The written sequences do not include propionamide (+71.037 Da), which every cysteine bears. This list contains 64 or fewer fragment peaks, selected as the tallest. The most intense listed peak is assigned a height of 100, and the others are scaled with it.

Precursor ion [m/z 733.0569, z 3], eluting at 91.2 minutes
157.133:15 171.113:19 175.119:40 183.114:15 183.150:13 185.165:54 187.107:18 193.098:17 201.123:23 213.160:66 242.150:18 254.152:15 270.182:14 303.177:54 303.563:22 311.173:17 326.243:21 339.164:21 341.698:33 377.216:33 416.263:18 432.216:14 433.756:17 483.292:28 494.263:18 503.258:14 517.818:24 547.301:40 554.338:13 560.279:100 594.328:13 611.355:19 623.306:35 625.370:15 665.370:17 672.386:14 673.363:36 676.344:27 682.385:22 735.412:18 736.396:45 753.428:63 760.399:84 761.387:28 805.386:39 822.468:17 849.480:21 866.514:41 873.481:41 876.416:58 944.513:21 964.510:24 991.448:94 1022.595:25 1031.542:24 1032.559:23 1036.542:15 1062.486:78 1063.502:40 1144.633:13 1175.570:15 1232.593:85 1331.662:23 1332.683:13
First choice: QAGVLAAAALVGLADAEEMLQR - 99%
Modifications: none; Formula: C94H161N27O31S; Error: -3.8 ppm; Explained intensity: 53%; Cleavages seen: 15 of 21; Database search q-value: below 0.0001; Protein match: Threonine aldolase 1 (THA1, F1MVX8); Residues the ladder does not order: Q1-A7
Fragment assignments: 175.119 is y1; 303.177 is y2; 416.263 is y3; 547.301 is y4; 676.344 is y5; 805.386 is y6; 876.416 is y7; 991.448 is y8; 1062.486 is y9; 1175.570 is y10; 1232.593 is y11; 1331.662 is y12; 611.355 is b7; 682.385 is b8; 753.428 is b9; 866.514 is b10; 1022.595 is b12; 339.164 is b4-NH3; 594.328 is b7-NH3; 735.412 is b9-H2O; 736.396 is b9-NH3; 849.480 is b10-NH3; 171.113 is int(GL); 185.165 is int(VL-CO); 213.160 is int(VL); 242.150 is int(LQ); 270.182 is int(GVL)

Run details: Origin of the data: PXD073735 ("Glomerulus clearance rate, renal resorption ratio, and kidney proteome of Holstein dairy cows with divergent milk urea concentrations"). Sample species: Bos taurus. Sample conditions: strain: German Holstein; material: kidney cortex and medulla; medium: total mixed ration, 15% crude protein. The peptides come from proteins digested with trypsin. The mass spectrometer was Q Exactive HF.